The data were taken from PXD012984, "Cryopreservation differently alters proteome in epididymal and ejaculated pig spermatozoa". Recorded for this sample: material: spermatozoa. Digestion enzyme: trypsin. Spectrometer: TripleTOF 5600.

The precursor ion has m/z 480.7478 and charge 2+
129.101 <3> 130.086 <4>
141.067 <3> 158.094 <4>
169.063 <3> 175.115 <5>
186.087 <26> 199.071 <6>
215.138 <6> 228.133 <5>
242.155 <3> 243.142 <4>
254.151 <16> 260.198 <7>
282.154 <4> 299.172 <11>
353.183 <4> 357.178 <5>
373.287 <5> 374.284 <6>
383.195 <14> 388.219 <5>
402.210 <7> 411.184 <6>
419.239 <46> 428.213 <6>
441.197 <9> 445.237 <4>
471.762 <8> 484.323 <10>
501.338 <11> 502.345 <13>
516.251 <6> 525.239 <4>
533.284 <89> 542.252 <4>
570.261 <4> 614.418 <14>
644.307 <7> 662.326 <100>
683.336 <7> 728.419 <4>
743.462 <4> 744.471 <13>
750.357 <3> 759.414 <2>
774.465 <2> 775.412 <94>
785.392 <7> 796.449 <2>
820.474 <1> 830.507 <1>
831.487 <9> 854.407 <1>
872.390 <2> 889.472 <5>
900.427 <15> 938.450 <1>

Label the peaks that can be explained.
  158.094 a2
  169.063 b2-17
  186.087 b2
  228.133 internal-NL
  299.172 b3
  357.178 internal-NLE
  402.210 y3-17
  411.184 b4-17
  419.239 y3
  428.213 b4
  445.237 y7^2+
  516.251 y4-17
  525.239 b5-17
  533.284 y4
  542.252 b5
  644.307 y5-18
  662.326 y5
  775.412 y6

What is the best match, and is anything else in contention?
ANLENPFR
Confidence: secure
Other candidates: none found

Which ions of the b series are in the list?
b2, b3, b4 and b5.

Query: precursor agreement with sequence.
The theoretical value, m/z 480.7485, yields a relative error of -1.5 ppm.

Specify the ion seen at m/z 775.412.
Identity of m/z 775.412: y6 - the last 6 residues (LENPFR), charge 1+.

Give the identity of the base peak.
What appears at m/z 662.326 is y5, namely the last 5 residues (ENPFR), charge 1+.